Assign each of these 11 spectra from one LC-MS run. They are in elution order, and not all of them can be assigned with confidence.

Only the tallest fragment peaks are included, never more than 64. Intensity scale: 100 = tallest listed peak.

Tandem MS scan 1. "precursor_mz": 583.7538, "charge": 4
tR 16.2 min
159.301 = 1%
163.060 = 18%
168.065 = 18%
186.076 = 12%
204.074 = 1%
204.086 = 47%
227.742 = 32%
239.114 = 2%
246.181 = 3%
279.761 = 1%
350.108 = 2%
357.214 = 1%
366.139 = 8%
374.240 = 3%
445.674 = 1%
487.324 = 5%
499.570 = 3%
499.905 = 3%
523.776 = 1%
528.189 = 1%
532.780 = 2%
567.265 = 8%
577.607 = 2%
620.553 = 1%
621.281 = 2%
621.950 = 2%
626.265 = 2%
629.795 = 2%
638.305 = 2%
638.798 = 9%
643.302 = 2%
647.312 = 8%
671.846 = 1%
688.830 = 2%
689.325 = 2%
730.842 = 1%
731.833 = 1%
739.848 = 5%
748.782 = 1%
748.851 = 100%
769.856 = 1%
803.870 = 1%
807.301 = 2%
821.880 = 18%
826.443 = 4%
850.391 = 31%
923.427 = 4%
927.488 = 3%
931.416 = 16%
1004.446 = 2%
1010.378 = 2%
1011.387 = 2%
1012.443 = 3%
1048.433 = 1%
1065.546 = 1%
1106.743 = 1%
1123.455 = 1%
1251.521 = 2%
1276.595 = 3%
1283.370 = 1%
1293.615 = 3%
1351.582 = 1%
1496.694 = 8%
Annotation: 246.181 = y2 +VK; 374.240 = y3 +Q; 487.324 = y4 +I; 826.443 = y7 +HSD; 927.488 = y8 +T; 532.780 = y9++ +H; 807.301 = b7; 1048.433 = b9 +IQ; 357.214 = y3-NH3; 523.776 = y9-H2O++; 350.108 = b3-NH3; 168.065 = oxonium HexNAc-2H2O; 186.076 = oxonium HexNAc-H2O; 204.086 = oxonium HexNAc; 366.139 = oxonium HexHexNAc; 499.570 = Y1+++; 528.189 = oxonium Hex2HexNAc; 567.265 = Y2+++; 621.281 = Y3+++; 647.312 = Y0++; 748.851 = Y1++; 821.880 = Y1+Fuc++; 850.391 = Y2++; 923.427 = Y2+Fuc++; 931.416 = Y3++; 1012.443 = Y4++; 1293.615 = Y0; 1496.694 = Y1; 239.114 = int HT; 499.905 = Y1+++ isotope
Putative peptide: DN(+1038.38)HTHSDIQVK
Estimated probability: 0.90
Other candidates: nothing close
Theoretical neutral mass: 2330.9861 Da; Error: +0.0 ppm; Cleavages seen: 6 of 10; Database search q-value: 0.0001; Order not shown by the fragments: D1-N2, H5-D7, V10-K11

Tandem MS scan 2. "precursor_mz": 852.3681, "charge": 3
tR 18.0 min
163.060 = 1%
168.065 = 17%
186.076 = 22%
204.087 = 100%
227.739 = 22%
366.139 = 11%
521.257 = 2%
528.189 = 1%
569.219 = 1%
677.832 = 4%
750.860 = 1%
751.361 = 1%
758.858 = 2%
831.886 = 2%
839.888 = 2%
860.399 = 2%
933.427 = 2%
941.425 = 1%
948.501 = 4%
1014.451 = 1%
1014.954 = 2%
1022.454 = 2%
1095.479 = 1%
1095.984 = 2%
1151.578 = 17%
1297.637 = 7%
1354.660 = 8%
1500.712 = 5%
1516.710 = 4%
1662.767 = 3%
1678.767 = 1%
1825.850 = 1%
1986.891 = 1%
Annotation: nothing assigned
Putative peptide: none found

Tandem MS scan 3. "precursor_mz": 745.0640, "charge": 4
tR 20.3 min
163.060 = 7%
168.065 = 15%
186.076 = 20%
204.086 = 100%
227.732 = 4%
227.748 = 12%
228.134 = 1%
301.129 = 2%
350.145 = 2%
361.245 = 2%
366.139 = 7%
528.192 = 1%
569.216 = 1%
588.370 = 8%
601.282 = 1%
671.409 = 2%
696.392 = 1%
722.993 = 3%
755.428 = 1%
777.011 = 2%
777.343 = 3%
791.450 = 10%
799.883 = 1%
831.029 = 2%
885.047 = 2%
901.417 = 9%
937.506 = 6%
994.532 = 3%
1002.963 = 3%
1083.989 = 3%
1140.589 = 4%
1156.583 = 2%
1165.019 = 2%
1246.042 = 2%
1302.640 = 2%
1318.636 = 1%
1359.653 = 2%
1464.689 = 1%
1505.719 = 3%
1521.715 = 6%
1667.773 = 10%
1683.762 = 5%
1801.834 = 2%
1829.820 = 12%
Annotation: nothing assigned
Putative peptide: not identified

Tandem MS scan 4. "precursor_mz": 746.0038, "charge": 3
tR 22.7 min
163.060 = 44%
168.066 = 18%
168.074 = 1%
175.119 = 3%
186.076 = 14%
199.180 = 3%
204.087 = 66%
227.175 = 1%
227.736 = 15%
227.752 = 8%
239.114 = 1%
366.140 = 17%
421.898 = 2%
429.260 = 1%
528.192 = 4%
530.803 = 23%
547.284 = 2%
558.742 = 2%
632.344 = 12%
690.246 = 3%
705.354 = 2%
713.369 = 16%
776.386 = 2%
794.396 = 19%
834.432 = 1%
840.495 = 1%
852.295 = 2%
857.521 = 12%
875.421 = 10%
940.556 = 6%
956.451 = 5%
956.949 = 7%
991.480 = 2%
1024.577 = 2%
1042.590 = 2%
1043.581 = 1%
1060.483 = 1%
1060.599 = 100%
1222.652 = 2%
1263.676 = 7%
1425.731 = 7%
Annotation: 175.119 = y1 +R; 227.175 = b2 +LL; 199.180 = a2; 168.066 = oxonium HexNAc-2H2O; 186.076 = oxonium HexNAc-H2O; 204.087 = oxonium HexNAc; 366.140 = oxonium HexHexNAc; 421.898 = Y2+++; 429.260 = Y0++; 528.192 = oxonium Hex2HexNAc; 530.803 = Y1++; 632.344 = Y2++; 713.369 = Y3++; 794.396 = Y4++; 857.521 = Y0; 875.421 = Y5++; 1060.599 = Y1; 1263.676 = Y2; 1425.731 = Y3
Putative peptide: LLN(+1378.48)QTLR
Estimated probability: 0.90
Other candidates: nothing close
Theoretical neutral mass: 2234.9887 Da; Error: +0.4 ppm; Cleavages seen: 2 of 6; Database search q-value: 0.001; Order not shown by the fragments: N3-L6

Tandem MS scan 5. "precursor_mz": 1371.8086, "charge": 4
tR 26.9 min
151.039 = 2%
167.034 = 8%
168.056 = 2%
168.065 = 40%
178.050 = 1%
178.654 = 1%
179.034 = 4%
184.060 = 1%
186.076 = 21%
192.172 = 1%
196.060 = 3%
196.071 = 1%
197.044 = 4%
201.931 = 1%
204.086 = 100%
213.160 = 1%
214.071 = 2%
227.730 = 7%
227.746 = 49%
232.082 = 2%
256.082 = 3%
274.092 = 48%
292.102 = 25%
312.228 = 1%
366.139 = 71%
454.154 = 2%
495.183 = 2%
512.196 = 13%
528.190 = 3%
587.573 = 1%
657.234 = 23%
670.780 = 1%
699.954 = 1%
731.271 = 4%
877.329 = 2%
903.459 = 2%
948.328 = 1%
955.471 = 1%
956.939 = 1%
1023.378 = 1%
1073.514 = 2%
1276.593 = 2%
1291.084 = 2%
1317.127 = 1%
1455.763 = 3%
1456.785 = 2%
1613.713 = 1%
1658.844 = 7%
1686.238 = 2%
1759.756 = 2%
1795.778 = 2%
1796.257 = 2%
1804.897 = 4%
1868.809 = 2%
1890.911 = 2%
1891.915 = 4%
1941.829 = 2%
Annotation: 1073.514 = y10; 213.160 = b2 +VL; 312.228 = b3 +V; 168.065 = oxonium HexNAc-2H2O; 186.076 = oxonium HexNAc-H2O; 204.086 = oxonium HexNAc; 274.092 = oxonium NeuAc-H2O; 292.102 = oxonium NeuAc; 366.139 = oxonium HexHexNAc; 512.196 = oxonium HexHexNAcFuc; 528.190 = oxonium Hex2HexNAc; 657.234 = oxonium HexHexNAcNeuAc; 1455.763 = Y0; 1658.844 = Y1; 1804.897 = Y1+Fuc
Putative peptide: VLVAPPSEEANTTK plus an N-glycan near 4028 Da; its composition is open
Estimated probability: 0.90
Other candidates: nothing close

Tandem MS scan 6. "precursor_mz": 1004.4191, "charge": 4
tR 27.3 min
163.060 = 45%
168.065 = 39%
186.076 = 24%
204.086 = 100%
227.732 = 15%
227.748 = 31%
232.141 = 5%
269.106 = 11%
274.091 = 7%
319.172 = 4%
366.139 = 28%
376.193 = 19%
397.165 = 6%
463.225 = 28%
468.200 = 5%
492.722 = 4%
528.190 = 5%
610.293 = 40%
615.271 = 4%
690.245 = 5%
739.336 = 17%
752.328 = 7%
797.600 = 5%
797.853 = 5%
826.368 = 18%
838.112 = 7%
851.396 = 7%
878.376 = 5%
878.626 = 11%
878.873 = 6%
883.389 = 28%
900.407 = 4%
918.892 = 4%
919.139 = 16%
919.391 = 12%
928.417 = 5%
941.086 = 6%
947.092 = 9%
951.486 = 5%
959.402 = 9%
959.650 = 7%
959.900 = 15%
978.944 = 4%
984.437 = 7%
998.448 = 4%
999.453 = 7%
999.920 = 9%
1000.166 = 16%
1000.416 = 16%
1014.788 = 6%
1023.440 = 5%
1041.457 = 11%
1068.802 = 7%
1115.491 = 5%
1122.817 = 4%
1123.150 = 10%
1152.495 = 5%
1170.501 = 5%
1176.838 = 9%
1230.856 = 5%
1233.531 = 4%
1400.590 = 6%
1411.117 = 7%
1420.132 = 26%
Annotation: 232.141 = y2 +GR; 319.172 = y3 +S; 376.193 = y4 +G; 463.225 = y5 +S; 610.293 = y6 +F; 739.336 = y7 +E; 826.368 = y8 +S; 883.389 = y9 +G; 984.437 = y10 +T; 492.722 = y10++; 1041.457 = y11 +G; 1170.501 = y12 +E; 1400.590 = y14 +TE; 269.106 = b2 +MH; 397.165 = b3 +Q; 468.200 = b4 +A; 615.271 = b5 +F; 752.328 = b6 +H; 851.396 = b7 +V; 1023.440 = y11-H2O; 1152.495 = y12-H2O; 168.065 = oxonium HexNAc-2H2O; 186.076 = oxonium HexNAc-H2O; 204.086 = oxonium HexNAc; 366.139 = oxonium HexHexNAc; 528.190 = oxonium Hex2HexNAc; 947.092 = Y1+++; 1014.788 = Y2+++; 1068.802 = Y3+++; 1122.817 = Y4+++; 1176.838 = Y5+++; 1420.132 = Y1++; 1123.150 = Y4+++ isotope
Putative peptide: MHQAFHVNATVTEEGTGSEFSGSGR with an N-glycan of about 1378 Da, composition not settled
Estimated probability: 0.90
Other candidates: nothing close

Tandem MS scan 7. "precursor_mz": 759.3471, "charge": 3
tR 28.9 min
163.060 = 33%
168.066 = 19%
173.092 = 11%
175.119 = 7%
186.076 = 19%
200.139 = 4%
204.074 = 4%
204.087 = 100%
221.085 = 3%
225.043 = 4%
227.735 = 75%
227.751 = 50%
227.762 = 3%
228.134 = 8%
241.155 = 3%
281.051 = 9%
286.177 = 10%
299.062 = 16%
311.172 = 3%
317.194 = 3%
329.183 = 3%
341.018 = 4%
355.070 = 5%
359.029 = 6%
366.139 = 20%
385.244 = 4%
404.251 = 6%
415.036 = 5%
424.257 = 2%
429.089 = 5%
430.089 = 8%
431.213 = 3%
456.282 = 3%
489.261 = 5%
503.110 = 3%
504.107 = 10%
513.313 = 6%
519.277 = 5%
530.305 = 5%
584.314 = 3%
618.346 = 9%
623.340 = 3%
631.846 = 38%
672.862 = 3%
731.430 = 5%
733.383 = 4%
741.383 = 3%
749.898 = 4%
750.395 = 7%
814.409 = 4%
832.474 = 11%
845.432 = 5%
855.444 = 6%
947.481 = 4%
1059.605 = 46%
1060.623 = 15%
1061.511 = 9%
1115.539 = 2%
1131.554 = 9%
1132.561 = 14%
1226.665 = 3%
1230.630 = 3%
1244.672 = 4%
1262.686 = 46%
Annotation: 404.251 = y4; 519.277 = y5 +D; 618.346 = y6 +V; 731.430 = y7 +I; 832.474 = y8 +T; 228.134 = b2 +NL; 329.183 = b3 +T; 311.172 = b3-H2O; 424.257 = b4-H2O; 200.139 = a2; 168.066 = oxonium HexNAc-2H2O; 186.076 = oxonium HexNAc-H2O; 204.087 = oxonium HexNAc; 366.139 = oxonium HexHexNAc; 489.261 = Y2+++; 530.305 = Y0++; 631.846 = Y1++; 733.383 = Y2++; 814.409 = Y3++; 1059.605 = Y0; 1262.686 = Y1
Putative peptide: N(+1216.42)LTIVDSGLK
Estimated probability: 0.90
Other candidates: nothing close
Theoretical neutral mass: 2275.0200 Da; Error: -0.3 ppm; Cleavages seen: 5 of 9; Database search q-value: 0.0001; Order not shown by the fragments: N1-L2, S7-K10

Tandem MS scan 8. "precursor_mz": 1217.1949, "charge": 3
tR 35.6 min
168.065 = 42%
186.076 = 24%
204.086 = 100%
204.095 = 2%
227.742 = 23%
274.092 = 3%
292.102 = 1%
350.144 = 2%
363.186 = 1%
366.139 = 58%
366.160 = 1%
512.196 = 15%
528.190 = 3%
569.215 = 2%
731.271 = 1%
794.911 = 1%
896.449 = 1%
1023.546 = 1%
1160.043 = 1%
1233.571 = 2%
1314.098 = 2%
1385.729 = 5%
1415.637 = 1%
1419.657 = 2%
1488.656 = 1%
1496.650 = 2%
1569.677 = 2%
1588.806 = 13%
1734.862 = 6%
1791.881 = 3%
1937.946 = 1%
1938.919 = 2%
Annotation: nothing assigned
Putative peptide: unidentified

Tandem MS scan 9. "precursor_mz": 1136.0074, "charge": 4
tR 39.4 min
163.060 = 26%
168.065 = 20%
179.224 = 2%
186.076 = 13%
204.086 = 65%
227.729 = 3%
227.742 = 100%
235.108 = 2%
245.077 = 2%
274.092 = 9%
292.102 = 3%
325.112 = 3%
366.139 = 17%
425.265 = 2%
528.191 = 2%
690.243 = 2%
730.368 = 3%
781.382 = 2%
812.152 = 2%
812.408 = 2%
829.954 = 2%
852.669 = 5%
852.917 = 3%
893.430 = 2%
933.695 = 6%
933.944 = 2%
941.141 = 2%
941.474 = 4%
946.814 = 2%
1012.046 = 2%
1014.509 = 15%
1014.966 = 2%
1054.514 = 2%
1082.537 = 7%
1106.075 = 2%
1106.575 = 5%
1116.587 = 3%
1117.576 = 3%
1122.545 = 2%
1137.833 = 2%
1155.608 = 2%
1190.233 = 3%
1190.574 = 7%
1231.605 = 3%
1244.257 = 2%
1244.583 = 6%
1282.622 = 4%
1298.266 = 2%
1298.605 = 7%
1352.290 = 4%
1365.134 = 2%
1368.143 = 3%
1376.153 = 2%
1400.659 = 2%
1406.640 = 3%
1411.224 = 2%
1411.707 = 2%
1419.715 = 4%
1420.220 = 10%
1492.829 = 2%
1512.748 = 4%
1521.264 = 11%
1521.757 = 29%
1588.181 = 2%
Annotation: 1116.587 = y9; 1231.605 = y10 +D; 730.368 = y12++ +LD; 1012.046 = y17++; 1106.075 = y19++ +ST; 1155.608 = y20++ +V; 245.077 = b2 +DE; 1492.829 = b14; 852.917 = b16-H2O++; 168.065 = oxonium HexNAc-2H2O; 186.076 = oxonium HexNAc-H2O; 204.086 = oxonium HexNAc; 366.139 = oxonium HexHexNAc; 528.191 = oxonium Hex2HexNAc; 946.814 = Y0+++; 1014.509 = Y1+++; 1190.233 = Y4+++; 1244.257 = Y5+++; 1419.715 = Y0++; 1521.264 = Y1++; 1106.575 = y19++ isotope; 1190.574 = Y4+++ isotope; 1244.583 = Y5+++ isotope; 1420.220 = Y0++ isotope; 1521.757 = Y1++ isotope
Putative peptide: DEIGNVSTSHLLILDDSVEMEIRPR, glycosylated (about 1703 Da of glycan, composition uncertain)
Estimated probability: 0.90
Other candidates: nothing close

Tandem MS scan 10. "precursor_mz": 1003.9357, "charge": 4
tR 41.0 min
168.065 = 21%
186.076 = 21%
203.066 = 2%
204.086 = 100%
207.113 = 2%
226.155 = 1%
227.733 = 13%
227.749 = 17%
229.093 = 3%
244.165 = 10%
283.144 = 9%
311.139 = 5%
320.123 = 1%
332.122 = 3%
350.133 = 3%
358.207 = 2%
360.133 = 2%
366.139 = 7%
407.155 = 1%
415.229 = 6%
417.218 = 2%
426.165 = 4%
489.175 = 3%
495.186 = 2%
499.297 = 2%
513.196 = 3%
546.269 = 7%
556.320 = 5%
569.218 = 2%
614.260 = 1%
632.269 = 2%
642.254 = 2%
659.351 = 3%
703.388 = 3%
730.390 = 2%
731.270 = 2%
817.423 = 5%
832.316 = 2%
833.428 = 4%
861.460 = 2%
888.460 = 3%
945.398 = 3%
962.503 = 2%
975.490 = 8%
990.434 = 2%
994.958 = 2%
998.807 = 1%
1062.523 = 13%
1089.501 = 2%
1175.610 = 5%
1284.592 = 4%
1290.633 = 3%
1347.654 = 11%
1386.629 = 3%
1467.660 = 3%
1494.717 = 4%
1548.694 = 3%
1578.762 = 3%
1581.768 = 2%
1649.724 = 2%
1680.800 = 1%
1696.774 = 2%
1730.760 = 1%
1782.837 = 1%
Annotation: nothing assigned
Putative peptide: no reliable match

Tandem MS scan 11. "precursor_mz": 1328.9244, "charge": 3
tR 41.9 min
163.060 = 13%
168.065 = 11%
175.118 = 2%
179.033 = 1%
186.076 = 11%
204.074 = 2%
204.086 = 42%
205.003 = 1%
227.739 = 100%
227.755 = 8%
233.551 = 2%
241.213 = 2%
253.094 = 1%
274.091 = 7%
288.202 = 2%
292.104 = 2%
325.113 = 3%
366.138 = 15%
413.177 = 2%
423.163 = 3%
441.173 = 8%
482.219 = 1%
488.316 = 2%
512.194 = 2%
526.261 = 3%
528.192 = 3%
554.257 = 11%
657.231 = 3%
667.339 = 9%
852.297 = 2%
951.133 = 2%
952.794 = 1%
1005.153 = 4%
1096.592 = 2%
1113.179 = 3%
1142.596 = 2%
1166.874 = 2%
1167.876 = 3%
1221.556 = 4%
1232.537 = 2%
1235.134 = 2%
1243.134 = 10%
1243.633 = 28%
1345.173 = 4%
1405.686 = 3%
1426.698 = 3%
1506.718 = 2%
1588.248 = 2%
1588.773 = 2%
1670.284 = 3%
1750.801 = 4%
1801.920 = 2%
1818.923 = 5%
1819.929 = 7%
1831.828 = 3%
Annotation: 175.118 = y1 +R; 288.202 = y2 +I; 488.316 = y4 +SL; 441.173 = b4; 554.257 = b5 +I; 667.339 = b6 +I; 423.163 = b4-H2O; 413.177 = a4; 526.261 = a5; 168.065 = oxonium HexNAc-2H2O; 186.076 = oxonium HexNAc-H2O; 204.086 = oxonium HexNAc; 366.138 = oxonium HexHexNAc; 528.192 = oxonium Hex2HexNAc; 1243.134 = Y1++; 1506.718 = Y4++; 1243.633 = Y1++ isotope
Putative peptide: DSTHIIPGDNPFNSSLVSLIR, glycosylated (about 1703 Da of glycan, composition uncertain)
Estimated probability: 0.90
Other candidates: nothing close

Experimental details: Protease: trypsin. Fragmentation mode: HCD.